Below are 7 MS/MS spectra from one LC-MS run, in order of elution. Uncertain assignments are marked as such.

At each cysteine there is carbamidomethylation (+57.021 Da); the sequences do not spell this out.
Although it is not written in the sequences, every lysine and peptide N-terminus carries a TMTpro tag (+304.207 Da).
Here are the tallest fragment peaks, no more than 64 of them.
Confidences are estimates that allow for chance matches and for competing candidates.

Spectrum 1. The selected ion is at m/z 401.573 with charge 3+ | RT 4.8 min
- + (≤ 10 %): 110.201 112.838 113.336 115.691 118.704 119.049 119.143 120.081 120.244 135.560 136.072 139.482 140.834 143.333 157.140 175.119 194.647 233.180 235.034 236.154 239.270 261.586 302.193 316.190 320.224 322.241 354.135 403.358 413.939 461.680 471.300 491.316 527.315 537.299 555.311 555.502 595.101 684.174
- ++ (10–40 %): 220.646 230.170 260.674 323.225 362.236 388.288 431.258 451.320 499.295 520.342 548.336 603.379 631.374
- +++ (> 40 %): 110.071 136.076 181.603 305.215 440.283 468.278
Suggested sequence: unidentified

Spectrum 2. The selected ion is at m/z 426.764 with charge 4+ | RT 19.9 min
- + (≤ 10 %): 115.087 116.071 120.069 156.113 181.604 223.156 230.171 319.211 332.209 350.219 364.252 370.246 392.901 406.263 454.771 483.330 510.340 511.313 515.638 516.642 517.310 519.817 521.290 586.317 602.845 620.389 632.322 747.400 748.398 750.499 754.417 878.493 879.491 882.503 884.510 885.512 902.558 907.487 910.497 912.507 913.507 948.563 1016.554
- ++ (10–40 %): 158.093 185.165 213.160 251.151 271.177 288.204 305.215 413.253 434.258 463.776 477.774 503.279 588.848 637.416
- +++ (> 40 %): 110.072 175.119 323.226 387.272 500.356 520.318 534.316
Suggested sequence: unassigned

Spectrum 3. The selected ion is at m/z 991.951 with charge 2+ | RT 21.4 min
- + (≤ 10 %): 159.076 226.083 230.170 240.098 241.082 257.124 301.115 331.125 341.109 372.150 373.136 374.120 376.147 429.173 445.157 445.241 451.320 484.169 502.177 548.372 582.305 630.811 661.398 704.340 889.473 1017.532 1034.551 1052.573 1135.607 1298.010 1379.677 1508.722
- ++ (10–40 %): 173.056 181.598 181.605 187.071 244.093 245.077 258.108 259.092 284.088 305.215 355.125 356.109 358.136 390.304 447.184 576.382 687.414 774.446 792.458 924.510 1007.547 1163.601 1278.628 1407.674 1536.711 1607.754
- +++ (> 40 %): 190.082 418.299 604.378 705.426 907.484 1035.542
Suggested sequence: no peptide assigned

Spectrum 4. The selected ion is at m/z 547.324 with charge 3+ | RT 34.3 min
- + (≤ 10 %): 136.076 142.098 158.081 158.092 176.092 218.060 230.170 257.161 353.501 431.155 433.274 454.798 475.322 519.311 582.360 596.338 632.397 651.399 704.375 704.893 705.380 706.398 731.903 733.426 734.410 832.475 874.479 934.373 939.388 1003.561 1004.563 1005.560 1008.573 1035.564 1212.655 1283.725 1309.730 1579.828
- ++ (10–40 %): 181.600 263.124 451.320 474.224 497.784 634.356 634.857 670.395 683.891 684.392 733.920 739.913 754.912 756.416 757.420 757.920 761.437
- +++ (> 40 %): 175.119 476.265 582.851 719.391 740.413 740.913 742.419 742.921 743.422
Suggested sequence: unassigned

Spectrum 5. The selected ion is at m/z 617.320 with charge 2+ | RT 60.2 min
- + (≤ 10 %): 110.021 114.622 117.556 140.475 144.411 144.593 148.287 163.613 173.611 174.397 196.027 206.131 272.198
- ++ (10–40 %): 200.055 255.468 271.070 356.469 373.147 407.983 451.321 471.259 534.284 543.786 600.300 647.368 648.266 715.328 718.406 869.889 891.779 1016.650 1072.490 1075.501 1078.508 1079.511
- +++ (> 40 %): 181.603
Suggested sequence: unassigned

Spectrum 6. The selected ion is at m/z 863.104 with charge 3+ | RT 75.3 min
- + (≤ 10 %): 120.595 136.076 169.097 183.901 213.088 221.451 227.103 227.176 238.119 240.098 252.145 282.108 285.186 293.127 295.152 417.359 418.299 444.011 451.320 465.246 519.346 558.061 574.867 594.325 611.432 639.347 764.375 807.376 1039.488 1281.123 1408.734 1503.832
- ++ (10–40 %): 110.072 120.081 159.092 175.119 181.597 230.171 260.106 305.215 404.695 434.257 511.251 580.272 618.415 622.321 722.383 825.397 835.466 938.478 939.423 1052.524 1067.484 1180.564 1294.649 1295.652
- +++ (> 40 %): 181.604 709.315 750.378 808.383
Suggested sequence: unknown

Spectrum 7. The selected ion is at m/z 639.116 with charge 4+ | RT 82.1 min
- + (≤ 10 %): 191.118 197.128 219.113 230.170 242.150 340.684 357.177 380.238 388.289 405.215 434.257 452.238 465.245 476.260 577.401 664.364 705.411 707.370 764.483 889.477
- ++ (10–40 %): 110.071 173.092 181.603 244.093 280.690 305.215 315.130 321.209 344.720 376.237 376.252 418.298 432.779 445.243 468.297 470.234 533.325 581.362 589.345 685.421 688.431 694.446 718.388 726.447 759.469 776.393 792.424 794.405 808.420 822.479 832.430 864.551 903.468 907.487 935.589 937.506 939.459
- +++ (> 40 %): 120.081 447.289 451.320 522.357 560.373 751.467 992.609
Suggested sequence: no reliable match

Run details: In terms of species, the sample is from Mus musculus. Experimental condition: multiplex: pooled TMTpro-16plex channels of mixed experimental conditions. Cleaved with trypsin. These are HCD spectra acquired on Orbitrap Eclipse.